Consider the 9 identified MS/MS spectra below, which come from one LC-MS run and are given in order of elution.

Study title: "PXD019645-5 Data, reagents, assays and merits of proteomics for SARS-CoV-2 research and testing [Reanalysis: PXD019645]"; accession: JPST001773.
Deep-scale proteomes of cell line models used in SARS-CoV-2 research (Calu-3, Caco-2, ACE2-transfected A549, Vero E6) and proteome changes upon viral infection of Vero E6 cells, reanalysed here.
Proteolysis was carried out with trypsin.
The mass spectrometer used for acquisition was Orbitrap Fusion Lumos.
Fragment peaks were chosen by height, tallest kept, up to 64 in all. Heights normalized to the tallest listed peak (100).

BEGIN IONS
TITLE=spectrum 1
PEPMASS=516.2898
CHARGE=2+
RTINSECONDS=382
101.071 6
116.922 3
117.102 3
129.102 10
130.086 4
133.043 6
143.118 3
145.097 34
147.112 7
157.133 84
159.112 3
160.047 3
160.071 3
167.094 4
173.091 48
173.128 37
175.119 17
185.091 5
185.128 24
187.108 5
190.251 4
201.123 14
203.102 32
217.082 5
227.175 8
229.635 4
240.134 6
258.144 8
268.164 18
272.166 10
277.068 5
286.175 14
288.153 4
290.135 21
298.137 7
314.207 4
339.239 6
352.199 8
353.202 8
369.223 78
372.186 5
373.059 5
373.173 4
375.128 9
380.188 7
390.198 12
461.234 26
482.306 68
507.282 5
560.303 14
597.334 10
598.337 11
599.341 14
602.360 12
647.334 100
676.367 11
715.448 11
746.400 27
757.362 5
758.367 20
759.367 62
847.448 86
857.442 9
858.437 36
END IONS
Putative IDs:
1. AITVSVANEK (0.99)
Modified residues: none
Calculated mass: 1030.5659 Da
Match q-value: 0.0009
Order taken from the database: A1-I2, N8-E9
Peak assignments: y1 147.11; y3 390.20; y4 461.23; y5 560.30; y6 647.33; y7 746.40; y8 847.45; b2 185.13; b3 286.18; y1-H2O 129.10; y1-NH3 130.09; y2-H2O 258.14; y3-H2O 372.19; y3-NH3 373.17; b3-H2O 268.16; a2 157.13; precursor-H2O(2+) 507.28; int(TVS) 288.15; int(ITV) 314.21

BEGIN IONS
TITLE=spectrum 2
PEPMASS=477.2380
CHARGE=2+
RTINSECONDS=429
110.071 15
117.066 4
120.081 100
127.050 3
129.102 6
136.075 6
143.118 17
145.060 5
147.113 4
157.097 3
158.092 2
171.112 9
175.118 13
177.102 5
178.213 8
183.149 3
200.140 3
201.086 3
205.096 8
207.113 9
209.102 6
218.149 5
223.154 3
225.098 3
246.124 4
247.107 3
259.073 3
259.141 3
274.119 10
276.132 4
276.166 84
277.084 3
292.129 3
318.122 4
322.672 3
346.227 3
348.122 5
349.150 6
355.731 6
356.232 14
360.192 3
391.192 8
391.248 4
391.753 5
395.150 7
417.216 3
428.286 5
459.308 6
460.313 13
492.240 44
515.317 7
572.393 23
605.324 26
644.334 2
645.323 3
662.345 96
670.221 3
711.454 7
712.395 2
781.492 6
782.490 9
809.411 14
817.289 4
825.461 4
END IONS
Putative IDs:
1. GSFGLTDTR (0.99)
Modified residues: none
Calculated mass: 952.4614 Da
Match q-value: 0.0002
Order taken from the database: G1-S2
Peak assignments: y1 175.12; y2 276.17; y3 391.19; y4 492.24; y5 605.32; y6 662.35; y7 809.41; b2 145.06; b3 292.13; b4 349.15; y1-NH3 158.09; y2-NH3 259.14; y6-H2O 644.33; y6-NH3 645.32; y6-H2O(2+) 322.67; b2-H2O 127.05; b3-H2O 274.12; a2 117.07; int(GL-CO) 143.12; int(GL) 171.11; int(FG-CO) 177.10; int(FG) 205.10; imm. F 120.08

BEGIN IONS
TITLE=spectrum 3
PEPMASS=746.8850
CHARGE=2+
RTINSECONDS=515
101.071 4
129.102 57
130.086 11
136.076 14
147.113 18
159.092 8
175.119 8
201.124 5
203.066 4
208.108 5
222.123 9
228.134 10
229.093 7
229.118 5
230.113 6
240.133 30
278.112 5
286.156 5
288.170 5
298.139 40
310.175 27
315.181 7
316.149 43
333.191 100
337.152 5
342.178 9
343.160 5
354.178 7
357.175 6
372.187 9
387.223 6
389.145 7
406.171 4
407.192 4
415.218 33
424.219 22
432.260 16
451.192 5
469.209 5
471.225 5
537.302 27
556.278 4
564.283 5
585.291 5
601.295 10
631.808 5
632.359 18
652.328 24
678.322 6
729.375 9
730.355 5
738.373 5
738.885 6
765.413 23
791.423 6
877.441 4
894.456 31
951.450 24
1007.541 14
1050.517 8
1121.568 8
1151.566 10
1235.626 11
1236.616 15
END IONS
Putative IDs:
1. EKNNLEIDLNYK (0.99)
Modified residues: none
Calculated mass: 1491.7569 Da
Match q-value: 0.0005
Order taken from the database: E1-K2
Peak assignments: y1 147.11; y2 310.18; y3 424.22; y4 537.30; y5 652.33; y6 765.41; y7 894.46; y8 1007.54; y10 1235.63; b3 372.19; y1-H2O 129.10; y1-NH3 130.09; y3-NH3 407.19; b2-H2O 240.13; b3-H2O 354.18; precursor-NH3(2+) 738.37; int(NNL) 342.18; int(DLN) 343.16; int(NLE) 357.18; imm. Y 136.08

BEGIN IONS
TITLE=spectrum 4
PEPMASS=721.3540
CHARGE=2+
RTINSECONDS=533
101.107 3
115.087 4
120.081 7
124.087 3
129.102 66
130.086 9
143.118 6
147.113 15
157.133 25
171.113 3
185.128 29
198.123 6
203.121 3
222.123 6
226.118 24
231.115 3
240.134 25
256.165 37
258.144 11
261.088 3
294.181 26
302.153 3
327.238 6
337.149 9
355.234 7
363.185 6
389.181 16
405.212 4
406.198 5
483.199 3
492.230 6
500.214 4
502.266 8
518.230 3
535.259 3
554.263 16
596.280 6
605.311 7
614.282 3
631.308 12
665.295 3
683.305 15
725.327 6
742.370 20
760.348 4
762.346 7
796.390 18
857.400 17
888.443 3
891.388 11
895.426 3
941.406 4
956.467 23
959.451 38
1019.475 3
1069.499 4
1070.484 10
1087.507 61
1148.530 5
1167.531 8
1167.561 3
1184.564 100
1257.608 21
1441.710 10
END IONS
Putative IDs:
1. KEPQYLEMEFK (0.99)
Modified residues: none
Calculated mass: 1440.6959 Da
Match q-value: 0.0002
Order taken from the database: K1-E2
Peak assignments: y1 147.11; y2 294.18; y4 554.26; y5 683.31; y6 796.39; y7 959.45; y8 1087.51; y9 1184.56; b2 258.14; b7 888.44; b8 1019.48; b9 1148.53; y1-H2O 129.10; y1-NH3 130.09; y3-H2O 405.21; y3-NH3 406.20; y5-H2O 665.30; y8-H2O 1069.50; y8-NH3 1070.48; y9-NH3 1167.53; b2-H2O 240.13; b6-NH3 742.37; a1 101.11; int(PQ-CO) 198.12; int(PQ) 226.12; int(EM) 261.09; int(PQY) 389.18; int(PQYL) 502.27; int(PQYLE) 631.31; int(PQYLEM) 762.35; imm. F 120.08
Looks chimeric with: ALAVMVDHLESEK [z=2] - b2 185.13; b3 256.17; b4 355.23; y3 363.19; y4 492.23; y5 605.31; y7 857.40; y8 956.47; y11 1257.61

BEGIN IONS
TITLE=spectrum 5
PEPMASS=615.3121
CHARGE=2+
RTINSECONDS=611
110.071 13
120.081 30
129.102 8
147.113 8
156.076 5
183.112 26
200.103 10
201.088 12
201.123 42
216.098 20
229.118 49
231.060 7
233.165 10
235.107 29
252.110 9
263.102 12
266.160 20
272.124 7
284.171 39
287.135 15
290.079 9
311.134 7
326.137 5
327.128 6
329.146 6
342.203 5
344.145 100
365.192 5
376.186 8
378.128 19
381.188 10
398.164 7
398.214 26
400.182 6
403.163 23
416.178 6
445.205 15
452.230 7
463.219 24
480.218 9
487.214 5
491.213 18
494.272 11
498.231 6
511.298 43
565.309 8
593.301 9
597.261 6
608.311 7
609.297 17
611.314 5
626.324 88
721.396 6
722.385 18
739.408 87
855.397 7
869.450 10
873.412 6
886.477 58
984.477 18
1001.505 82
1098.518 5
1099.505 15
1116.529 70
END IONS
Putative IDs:
1. LDDFLDLNHK (0.99)
Modified residues: none
Calculated mass: 1228.6088 Da
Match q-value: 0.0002
Order taken from the database: none
Peak assignments: y1 147.11; y2 284.17; y3 398.21; y4 511.30; y5 626.32; y6 739.41; y7 886.48; y8 1001.51; y9 1116.53; b2 229.12; b3 344.15; b4 491.21; y1-H2O 129.10; y2-H2O 266.16; y3-NH3 381.19; y4-NH3 494.27; y5-H2O 608.31; y5-NH3 609.30; y6-H2O 721.40; y6-NH3 722.39; y7-NH3 869.45; y8-NH3 984.48; y9-H2O 1098.52; y9-NH3 1099.51; b3-H2O 326.14; a2 201.12; a4 463.22; int(DD) 231.06; int(DF-CO) 235.11; int(NH) 252.11; int(DF) 263.10; int(LDL) 342.20; int(LNH) 365.19; int(DFL) 376.19; int(DDF) 378.13; int(DLNH) 480.22; imm. H 110.07; imm. F 120.08

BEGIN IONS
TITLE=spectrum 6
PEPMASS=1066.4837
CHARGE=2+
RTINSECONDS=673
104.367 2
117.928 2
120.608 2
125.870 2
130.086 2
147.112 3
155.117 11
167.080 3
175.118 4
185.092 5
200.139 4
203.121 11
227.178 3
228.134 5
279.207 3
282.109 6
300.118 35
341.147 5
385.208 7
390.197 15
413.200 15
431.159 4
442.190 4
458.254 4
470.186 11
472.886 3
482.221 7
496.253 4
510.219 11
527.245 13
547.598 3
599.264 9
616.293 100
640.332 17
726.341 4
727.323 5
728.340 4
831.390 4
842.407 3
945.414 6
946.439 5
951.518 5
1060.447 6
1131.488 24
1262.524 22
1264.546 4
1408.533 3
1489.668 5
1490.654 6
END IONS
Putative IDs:
1. VMPSDLNLMADNSQPENEK (0.99)
Modified residues: none
Calculated mass: 2130.9562 Da
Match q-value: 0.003
Order taken from the database: V1-L6, N7-L8, S13-Q14, P15-E16, N17-E18
Peak assignments: y1 147.11; y3 390.20; y5 616.29; y7 831.39; y8 945.41; y9 1060.45; y10 1131.49; y11 1262.52; y13 1489.67; y1-NH3 130.09; y5-NH3 599.26; y6-H2O 726.34; y6-NH3 727.32; a2 203.12; int(PS-H2O) 167.08; int(PS) 185.09; int(LN-CO) 200.14; int(LN) 228.13; int(PSD-H2O) 282.11; int(PSD) 300.12; int(PEN) 341.15; int(PSDL) 413.20; int(MPSD) 431.16; int(SQPE) 442.19; int(PENE) 470.19; int(PSDLN) 527.25; int(PSDLNL) 640.33

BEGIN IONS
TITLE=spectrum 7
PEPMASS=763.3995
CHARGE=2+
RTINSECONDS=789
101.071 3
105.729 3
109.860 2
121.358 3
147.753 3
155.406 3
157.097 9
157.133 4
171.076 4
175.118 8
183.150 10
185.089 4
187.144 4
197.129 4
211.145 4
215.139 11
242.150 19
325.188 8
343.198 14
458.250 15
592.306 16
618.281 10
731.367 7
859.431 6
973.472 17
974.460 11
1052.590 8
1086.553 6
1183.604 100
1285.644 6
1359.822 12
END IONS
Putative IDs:
1. GALTPLNQLC(cam)PWR (0.99)
Modified residues: carbamidomethylation on C10
Calculated mass: 1524.7871 Da
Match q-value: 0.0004
Order taken from the database: G1-L3, P11-W12
Peak assignments: y1 175.12; y3 458.25; y4 618.28; y5 731.37; y6 859.43; y7 973.47; y8 1086.55; y9 1183.60; y9(2+) 592.31; b3 242.15; b4 343.20; b4-H2O 325.19; a2 101.07; int(PL-CO) 183.15; int(LT-CO) 187.14; int(LT-H2O) 197.13; int(PL) 211.15; int(LT) 215.14

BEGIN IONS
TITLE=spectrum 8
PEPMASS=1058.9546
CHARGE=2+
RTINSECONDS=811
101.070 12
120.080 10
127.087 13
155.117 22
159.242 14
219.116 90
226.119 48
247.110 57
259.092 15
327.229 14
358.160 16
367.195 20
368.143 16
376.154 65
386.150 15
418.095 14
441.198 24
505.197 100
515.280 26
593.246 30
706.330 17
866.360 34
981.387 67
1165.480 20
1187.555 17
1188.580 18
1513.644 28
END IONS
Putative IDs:
1. M(ox)VEEVFSNAIDC(cam)LSDEDK (0.90)
Modified residues: oxidation on M1 and carbamidomethylation on C12
Calculated mass: 2115.8977 Da
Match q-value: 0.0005
Order taken from the database: M1-V2, F6-I10, S14-K18
Peak assignments: y5 593.25; y6 706.33; y7 866.36; y8 981.39; y13 1513.64; b2 247.11; b3 376.15; b4 505.20; b4-CH4SO 441.20; b11-CH4SO 1187.56; a2 219.12; int(EE) 259.09; int(VEE) 358.16; imm. F 120.08

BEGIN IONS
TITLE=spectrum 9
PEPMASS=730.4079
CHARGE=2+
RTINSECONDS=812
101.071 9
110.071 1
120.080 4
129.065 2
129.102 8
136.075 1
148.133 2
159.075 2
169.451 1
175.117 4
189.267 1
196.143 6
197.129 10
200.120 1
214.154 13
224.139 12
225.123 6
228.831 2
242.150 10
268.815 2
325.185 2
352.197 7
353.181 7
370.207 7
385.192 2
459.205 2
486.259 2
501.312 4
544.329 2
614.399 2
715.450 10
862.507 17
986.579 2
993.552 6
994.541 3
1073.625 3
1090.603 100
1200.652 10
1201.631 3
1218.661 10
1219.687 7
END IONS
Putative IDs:
1. QLQPMFTLQVVR (0.99)
Modified residues: none
Calculated mass: 1458.8017 Da
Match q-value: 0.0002
Order taken from the database: Q1-L2, Q9-V11
Peak assignments: y1 175.12; y4 501.31; y5 614.40; y6 715.45; y7 862.51; y8 993.55; y9 1090.60; y10 1218.66; b2 242.15; b3 370.21; y10-H2O 1200.65; y10-NH3 1201.63; b2-H2O 224.14; b2-NH3 225.12; b3-H2O 352.20; b3-NH3 353.18; a1 101.07; a2 214.15; imm. F 120.08